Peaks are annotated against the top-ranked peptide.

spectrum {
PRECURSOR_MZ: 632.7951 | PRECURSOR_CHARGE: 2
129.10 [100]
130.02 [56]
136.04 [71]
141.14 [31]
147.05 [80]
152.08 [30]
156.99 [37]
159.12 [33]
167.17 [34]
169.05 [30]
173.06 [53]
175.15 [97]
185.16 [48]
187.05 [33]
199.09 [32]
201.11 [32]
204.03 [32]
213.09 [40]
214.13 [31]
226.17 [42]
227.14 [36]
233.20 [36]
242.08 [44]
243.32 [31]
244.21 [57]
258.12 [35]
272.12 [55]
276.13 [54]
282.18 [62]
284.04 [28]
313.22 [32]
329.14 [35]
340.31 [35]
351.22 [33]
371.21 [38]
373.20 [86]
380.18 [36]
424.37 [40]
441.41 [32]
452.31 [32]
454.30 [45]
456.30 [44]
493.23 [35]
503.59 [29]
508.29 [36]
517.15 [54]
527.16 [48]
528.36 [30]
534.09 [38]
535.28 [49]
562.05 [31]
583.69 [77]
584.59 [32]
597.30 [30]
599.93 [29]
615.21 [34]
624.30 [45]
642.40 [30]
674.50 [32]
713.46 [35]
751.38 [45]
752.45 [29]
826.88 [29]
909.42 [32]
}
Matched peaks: 129.10 [y1-H2O] | 147.05 [y1] | 276.13 [y2] | 527.16 [b5] | 456.30 [b4] | 713.46 [b7] | 642.40 [b6]
Proposed sequence: QKQAADAEM[+15.9949]EK
Match probability: 70%
Other possibilities: ENELPYGWEK, probability 10%; other, probability 20%
The fragments do not clearly separate these candidates.

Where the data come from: The sample under study is from Mus musculus. The peptides were measured on Orbitrap Fusion Lumos. Fragment masses are of low resolution, good to about 0.5 m/z.